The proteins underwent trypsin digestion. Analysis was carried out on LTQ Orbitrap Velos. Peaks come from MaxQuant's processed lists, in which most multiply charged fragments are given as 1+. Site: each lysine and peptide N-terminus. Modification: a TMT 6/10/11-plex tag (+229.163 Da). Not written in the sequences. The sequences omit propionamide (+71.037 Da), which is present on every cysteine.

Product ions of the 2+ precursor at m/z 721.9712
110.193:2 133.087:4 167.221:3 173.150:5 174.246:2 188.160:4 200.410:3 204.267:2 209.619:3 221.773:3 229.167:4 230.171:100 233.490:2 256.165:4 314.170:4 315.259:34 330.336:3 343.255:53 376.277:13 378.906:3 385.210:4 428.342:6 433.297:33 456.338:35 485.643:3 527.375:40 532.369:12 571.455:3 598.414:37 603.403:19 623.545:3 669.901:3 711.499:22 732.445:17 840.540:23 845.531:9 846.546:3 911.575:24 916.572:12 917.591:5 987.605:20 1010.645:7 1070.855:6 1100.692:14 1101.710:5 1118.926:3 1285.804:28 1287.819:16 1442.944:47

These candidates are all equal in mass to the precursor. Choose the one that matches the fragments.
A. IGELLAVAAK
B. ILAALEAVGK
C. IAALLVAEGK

ILAALEAVGK, listed as B.

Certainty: 0.99
Identified fragments:
y1+ 376.277
y2+ 433.297
y3+ 532.369
y4+ 603.403
y5+ 732.445
y6+ 845.531
y7+ 916.572
y8+ 987.605
y9+ 1100.692
b1+ 343.255
b2+ 456.338
b3+ 527.375
b4+ 598.414
b5+ 711.499
b6+ 840.540
b7+ 911.575
b8+ 1010.645
a1+ 315.259
a2+ 428.342
precursor+ 1442.944
int. LAA 256.165
int. ALE 314.170
int. AALE 385.210
intact tag 230.171